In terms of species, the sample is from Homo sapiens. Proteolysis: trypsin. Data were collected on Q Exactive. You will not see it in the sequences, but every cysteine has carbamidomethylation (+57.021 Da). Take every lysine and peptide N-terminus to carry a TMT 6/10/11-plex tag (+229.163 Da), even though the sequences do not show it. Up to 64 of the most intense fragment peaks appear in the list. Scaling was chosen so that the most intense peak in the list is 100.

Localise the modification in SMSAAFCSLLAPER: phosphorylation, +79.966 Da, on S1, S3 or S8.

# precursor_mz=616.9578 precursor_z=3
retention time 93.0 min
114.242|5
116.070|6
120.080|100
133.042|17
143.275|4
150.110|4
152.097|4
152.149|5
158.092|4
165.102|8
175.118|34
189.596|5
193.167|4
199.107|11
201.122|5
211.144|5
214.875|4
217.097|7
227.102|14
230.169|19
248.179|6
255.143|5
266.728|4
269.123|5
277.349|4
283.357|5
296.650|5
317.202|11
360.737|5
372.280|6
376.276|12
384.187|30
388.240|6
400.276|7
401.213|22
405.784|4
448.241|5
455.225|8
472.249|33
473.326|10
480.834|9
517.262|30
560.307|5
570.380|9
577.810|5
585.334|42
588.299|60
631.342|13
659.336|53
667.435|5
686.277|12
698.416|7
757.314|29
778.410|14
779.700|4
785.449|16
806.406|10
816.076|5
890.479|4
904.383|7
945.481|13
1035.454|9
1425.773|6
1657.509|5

On the basis of b1 at 317.202 and b2 at 448.241, the site that fits is S3, not S1. Looking at b5 at 757.314, y7 at 785.449 and y8 at 945.481, the match is with S3, not with S8. Localized to S3: SMS[Phospho]AAFCSLLAPER.

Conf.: confident
Peaks accounted for: 120.080 [Imm-F]; 588.299 [b4-H3PO4]; 659.336 [b5-H3PO4]; 585.334 [y5]; 175.118 [y1]; 472.249 [y4]; 384.187 [y3-NH3]; 517.262 [b3-H3PO4]; 757.314 [b5]; 401.213 [y3]; 230.169 [cleaved tag]; 133.042 [Imm-C(cam)]; 785.449 [y7]; 227.102 [int PE]; 945.481 [y8]; 686.277 [b4]; 199.107 [int PE-CO]; 317.202 [b1]; 806.406 [b6-H3PO4]; 455.225 [y4-NH3]; 904.383 [b6]; 698.416 [y6]; 201.122 [int SL]; 448.241 [b2]; 158.092 [y1-NH3]